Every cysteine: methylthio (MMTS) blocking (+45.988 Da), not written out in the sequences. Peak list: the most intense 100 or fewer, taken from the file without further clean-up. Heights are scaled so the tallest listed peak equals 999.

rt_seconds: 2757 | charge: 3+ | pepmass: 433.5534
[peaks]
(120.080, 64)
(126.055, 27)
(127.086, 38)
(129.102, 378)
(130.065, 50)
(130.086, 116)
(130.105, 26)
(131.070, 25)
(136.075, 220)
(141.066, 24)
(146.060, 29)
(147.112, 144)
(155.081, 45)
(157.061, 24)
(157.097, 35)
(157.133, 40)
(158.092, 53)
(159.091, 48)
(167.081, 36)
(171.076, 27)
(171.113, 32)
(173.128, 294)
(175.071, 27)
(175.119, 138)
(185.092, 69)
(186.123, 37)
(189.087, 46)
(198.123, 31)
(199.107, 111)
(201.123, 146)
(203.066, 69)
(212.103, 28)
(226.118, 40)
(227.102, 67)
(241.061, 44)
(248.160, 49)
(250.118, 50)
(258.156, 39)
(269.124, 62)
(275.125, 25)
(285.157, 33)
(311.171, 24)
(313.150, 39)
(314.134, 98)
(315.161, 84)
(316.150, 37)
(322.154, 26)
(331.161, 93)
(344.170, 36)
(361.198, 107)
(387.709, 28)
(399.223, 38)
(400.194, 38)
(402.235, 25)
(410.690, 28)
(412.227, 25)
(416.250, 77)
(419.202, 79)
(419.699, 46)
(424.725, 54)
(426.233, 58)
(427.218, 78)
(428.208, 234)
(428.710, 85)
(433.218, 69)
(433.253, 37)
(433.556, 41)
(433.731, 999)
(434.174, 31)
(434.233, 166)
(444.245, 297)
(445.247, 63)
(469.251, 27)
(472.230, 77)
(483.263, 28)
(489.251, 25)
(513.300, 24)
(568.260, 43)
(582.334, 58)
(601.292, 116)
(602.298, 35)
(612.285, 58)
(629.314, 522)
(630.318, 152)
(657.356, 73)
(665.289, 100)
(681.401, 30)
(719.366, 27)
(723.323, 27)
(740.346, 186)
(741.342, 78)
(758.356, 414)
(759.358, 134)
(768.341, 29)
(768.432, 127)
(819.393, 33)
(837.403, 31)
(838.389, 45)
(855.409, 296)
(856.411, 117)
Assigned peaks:
629.314	y5
758.356	y6
444.245	b4
855.409	y7
428.208	y7++
740.346	y6-H2O
630.318	y5 isotope
175.119	y1
759.358	y6 isotope
856.411	y7 isotope
199.107	b2-NH3
361.198	y2
314.134	b3-NH3
331.161	b3
428.710	y7++ isotope
315.161	y5++
419.202	y7-H2O++
427.218	b4-NH3
472.230	y3-NH3
416.250	a4
203.066	int. SD
227.102	int. PE
445.247	b4 isotope
269.124	int. GT(-h2o)Q
612.285	y5-NH3
426.233	b4-H2O
158.092	y1-NH3
159.091	W immonium
838.389	y7-NH3
433.556	precursor+++
313.150	b3-H2O
316.150	int. SDL
344.170	y2-NH3
198.123	b2-H2O
837.403	y7-H2O
212.103	int. T(-h2o)Q
175.071	int. SD-CO
489.251	y3
141.066	int. GT(-h2o)
Rank 1: KSDLPEGT(-h2o)QWR 0.90
Modifications: dehydration on T8
Formula: C57H87N17O18
Theoretical neutral mass: 1297.6415 Da
Mass error: -2.4 ppm
Matched intensity: 47%
Precursor neutral mass: 1297.638 Da
Order not shown by the fragments: K1-D3, G7-T8

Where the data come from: This sample is of Marchantia polymorpha origin. The protease here was trypsin. The spectra come from Orbitrap Exploris 480, and fragmentation was by HCD.